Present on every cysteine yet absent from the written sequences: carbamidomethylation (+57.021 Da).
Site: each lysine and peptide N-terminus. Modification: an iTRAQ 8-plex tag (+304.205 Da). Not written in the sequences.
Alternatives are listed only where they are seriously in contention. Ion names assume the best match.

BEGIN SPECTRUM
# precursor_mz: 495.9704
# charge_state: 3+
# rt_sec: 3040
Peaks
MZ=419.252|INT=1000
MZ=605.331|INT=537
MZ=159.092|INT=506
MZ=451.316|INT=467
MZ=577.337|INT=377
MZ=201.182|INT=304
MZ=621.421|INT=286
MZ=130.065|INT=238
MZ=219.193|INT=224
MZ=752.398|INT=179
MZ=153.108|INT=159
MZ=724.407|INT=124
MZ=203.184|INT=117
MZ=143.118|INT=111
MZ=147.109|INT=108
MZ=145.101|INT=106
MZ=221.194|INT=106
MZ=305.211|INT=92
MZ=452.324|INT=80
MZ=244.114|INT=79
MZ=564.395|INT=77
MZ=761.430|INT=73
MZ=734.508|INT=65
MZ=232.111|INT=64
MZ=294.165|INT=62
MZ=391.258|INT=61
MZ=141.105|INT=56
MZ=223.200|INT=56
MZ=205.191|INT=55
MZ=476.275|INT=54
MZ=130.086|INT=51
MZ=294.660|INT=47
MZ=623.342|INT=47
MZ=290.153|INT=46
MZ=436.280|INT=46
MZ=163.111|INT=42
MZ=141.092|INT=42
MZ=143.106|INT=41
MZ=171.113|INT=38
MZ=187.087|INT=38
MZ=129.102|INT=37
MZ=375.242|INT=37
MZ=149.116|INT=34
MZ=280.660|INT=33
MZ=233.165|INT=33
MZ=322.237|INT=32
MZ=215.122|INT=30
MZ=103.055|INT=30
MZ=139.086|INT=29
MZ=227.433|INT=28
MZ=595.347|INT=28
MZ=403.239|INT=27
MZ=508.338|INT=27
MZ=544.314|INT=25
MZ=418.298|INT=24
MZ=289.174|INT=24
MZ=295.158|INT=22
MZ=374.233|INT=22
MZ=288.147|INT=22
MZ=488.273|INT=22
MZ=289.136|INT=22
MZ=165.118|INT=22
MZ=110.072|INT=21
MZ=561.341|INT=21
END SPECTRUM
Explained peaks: 451.316 = y1, 564.395 = y2, 621.421 = y3, 734.508 = y4, 419.252 = b1, 605.331 = b2, 752.398 = b3, 391.258 = a1, 577.337 = a2, 724.407 = a3, 143.118 = internal IG-CO, 171.113 = internal IG, 159.092 = Imm-W, 305.211 = whole tag
Proposed peptides:
1) NWFIGLK [0.99]
Modified residues: only the fixed ones; Formula: C58[13C]14H112N16[15N]2O15; Precursor mass error: -4.8 ppm; Explained intensity: 57%; Bonds covered: 6 of 6; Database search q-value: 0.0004; Observed mass: 1484.889 Da; Order not shown by the fragments: none

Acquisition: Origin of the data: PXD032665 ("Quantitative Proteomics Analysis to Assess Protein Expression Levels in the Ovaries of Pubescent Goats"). The sample was sourced from Capra hircus. Protease used: trypsin. The spectra were recorded on Q Exactive HF.